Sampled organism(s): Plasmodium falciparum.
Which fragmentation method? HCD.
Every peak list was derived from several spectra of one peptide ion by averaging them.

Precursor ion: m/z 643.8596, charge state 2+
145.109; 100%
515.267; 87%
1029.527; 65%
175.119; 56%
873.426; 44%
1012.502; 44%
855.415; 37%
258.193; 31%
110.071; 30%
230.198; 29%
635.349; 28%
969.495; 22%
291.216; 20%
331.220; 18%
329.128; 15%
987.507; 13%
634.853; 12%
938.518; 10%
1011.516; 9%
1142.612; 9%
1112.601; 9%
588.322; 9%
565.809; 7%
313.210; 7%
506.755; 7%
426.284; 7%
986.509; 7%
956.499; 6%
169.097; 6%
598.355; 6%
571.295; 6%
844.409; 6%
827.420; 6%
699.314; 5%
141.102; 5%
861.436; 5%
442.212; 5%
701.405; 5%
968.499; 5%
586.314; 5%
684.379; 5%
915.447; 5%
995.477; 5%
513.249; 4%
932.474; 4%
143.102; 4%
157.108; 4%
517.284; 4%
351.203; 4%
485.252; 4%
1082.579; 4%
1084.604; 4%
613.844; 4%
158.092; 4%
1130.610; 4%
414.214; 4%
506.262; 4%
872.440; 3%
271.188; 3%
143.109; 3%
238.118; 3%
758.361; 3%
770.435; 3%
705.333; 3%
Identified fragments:
141.10: internal-PA-CO
145.11: whole tag
157.11: y1-H2O
158.09: y1-NH3
169.10: internal-PA
175.12: y1
230.20: a1
258.19: b1
313.21: y2-H2O
329.13: internal-PAC(cam)
331.22: y2
351.20: y6(2+)
414.21: internal-AGER
426.28: b3
442.21: internal-PAC(cam)I
506.26: y9-H2O(2+)
506.76: y9-NH3(2+)
513.25: internal-PAC(cam)IA
515.27: y9(2+)
517.28: y4
571.30: y5-NH3
586.31: b4
588.32: y5
634.85: precursor-H2O(2+)
635.35: precursor-NH3(2+)
684.38: y6-NH3
701.41: y6
770.44: b6
844.41: y7-NH3
861.44: y7
915.45: y8-NH3
932.47: y8
956.50: b8
1011.52: y9-H2O
1012.50: y9-NH3
1029.53: y9
1084.60: a9
1112.60: b9
Ranking:
1. (itraq4)-IPAC(cam)IAGERR 99%
Modifications: an iTRAQ 4-plex tag on the N-terminus and carbamidomethylation on C4
Calculated monoisotopic mass: 1285.7047 Da
Share of listed intensity explained: 70%
Order not shown by the fragments: G7-E8